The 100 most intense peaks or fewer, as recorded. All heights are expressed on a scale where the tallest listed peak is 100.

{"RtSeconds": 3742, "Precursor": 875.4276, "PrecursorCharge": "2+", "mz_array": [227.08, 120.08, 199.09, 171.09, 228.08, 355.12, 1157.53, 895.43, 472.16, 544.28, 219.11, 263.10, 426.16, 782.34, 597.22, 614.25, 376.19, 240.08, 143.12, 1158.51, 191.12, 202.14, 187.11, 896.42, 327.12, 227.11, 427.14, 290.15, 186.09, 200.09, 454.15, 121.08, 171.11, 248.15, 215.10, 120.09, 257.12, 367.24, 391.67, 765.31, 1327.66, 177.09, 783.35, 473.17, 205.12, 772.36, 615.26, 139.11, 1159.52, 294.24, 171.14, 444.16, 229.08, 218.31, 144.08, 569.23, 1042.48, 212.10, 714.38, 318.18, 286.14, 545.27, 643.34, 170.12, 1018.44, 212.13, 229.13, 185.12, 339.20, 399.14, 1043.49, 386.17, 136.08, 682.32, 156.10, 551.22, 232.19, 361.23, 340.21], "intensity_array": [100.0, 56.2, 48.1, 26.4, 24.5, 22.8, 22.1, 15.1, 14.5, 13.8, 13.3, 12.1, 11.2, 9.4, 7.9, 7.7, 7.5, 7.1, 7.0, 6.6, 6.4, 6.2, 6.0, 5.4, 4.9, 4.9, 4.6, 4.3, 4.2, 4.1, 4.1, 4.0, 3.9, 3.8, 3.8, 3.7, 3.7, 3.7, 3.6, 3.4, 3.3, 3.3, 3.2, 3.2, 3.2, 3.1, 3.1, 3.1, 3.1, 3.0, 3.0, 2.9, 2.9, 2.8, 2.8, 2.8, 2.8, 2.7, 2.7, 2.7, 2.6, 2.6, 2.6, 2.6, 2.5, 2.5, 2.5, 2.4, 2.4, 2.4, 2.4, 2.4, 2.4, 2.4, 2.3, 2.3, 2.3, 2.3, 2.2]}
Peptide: AGGAEGGNPALFDVAFAVS
Reliability: 0.99
PTMs: none | Monoisotopic mass: 1748.8370 Da | Error: +2.1 ppm | Explained intensity: 31% | Backbone bonds with an ion: 9 of 18 | Specificity: one end was not made by the enzyme
Peak annotations: y2 +VS (205.12), b3 +AGG (186.09), b4 +A (257.12), b5 +E (386.17), b8 +GGN (614.25), b10 +PA (782.34), b11 +L (895.43), b12 +F (1042.48), b13 +D (1157.53), y2-18 (187.11), b8-17 (597.22), b10-17 (765.31), a4 (229.13), int. DVA (286.14), int. AFA (290.15), int. VAF (318.18), int. LFD (376.19), int. PALFD (544.28), Imm-F (120.08), Imm-F M+1 (121.08), b8 M+1 (615.26), b10 M+1 (783.35), b11 M+1 (896.42), b12 M+1 (1043.49)

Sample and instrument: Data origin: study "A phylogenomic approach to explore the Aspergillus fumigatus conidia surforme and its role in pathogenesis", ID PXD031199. The sample: material: conidial surface peptides (trypsin shaving); medium: potato dextrose agar. The proteins were cleaved with trypsin. Source instrument: Q Exactive HF.